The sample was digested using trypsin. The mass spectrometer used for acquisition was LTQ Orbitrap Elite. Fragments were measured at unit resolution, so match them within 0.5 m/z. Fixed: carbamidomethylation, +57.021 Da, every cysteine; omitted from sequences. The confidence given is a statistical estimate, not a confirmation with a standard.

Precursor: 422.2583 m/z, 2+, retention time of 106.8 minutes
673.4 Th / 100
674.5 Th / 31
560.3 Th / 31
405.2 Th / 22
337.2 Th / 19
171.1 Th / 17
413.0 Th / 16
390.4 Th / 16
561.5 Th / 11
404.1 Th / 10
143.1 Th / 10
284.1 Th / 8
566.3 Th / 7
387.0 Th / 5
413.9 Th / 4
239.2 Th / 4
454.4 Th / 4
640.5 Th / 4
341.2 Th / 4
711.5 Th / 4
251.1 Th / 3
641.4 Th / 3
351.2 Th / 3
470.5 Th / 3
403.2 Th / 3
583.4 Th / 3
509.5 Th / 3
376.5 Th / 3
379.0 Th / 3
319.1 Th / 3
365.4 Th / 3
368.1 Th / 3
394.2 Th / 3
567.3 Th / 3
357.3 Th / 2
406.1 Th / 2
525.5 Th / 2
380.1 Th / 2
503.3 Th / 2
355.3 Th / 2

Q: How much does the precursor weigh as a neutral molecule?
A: Neutral mass = 2 × (m/z − 1.00728) = 842.502 Da.

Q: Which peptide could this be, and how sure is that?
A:
1. AVLGLWGK - very strong

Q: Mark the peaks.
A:
mz,ion
390.4,y(3)
503.3,y(4)
560.3,y(5)
673.4,y(6)
337.2,y(6) 2+
171.1,b(2)
284.1,b(3)
341.2,b(4)
454.4,b(5)
640.5,b(6)
143.1,a(2)
413.0,parent-H2O 2+
561.5,y(5) isotope
674.5,y(6) isotope

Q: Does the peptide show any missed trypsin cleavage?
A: None.

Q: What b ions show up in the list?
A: b2, b3, b4, b5 and b6.

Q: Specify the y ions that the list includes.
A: y3, y4, y5 and y6.

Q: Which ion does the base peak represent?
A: The annotation at m/z 673.4 is y(6), which stands for the last 6 residues (LGLWGK), charge 1+.